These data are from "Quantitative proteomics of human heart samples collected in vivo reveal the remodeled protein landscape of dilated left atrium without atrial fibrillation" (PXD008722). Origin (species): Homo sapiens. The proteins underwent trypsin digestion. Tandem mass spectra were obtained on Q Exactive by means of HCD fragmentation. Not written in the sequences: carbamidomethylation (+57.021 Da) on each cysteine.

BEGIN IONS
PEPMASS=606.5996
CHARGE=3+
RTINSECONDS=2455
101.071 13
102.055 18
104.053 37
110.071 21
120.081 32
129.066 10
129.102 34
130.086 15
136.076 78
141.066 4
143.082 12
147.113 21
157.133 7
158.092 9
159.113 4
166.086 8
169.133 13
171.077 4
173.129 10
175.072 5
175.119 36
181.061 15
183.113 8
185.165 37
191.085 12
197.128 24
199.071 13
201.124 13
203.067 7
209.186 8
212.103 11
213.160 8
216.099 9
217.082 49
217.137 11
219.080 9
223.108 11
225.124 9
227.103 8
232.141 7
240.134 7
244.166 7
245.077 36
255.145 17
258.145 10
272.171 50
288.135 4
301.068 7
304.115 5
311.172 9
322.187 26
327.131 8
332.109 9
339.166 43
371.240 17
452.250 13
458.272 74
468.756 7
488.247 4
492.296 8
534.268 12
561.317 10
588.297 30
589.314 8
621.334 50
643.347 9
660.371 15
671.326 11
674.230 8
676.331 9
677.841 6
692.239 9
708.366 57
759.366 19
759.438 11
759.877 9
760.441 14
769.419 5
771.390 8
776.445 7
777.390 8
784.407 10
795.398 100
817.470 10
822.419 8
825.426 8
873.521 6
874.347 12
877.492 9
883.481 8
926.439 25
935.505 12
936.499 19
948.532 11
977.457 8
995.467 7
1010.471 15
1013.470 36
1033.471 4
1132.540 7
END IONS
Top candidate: DESTDSGLSMSSYSVPR
Probability correct: 0.99
Close rivals: none close
Modified residues: none | Elemental formula: C73H116N20O32S | Calculated mass: 1816.7785 Da | Mass error: -0.9 ppm | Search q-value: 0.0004 | Source protein: Transcriptional coactivator YAP1 (YAP1, P46937) | Position in protein: 395-411 | Measured neutral mass: 1816.777 Da | Residues whose order the peaks leave open: D1-E2, T4-G7
Peak annotations:
795.398 y_7
136.076 imm(Y)
458.272 y_4
708.366 y_6
621.334 y_5
272.171 y_2
217.082 a_2
104.053 imm(M)
245.077 b_2
175.119 y_1
1013.470 y_9
926.439 y_8
197.128 int. VP
102.055 imm(E)
371.240 y_3
255.145 y_2-17
169.133 int. VP-28
201.124 int. LS
191.085 int. SM-28
874.347 b_9-18
173.129 int. LS-28
258.145 int. SGL
219.080 int. SM
311.172 y_5(2+)
692.239 b_7
332.109 b_3
158.092 y_1-17
183.113 int. LS-18
674.230 b_7-18
777.390 y_7-18
995.467 y_9-18
203.067 int. DS
240.134 int. SGL-18
175.072 int. SS
304.115 a_3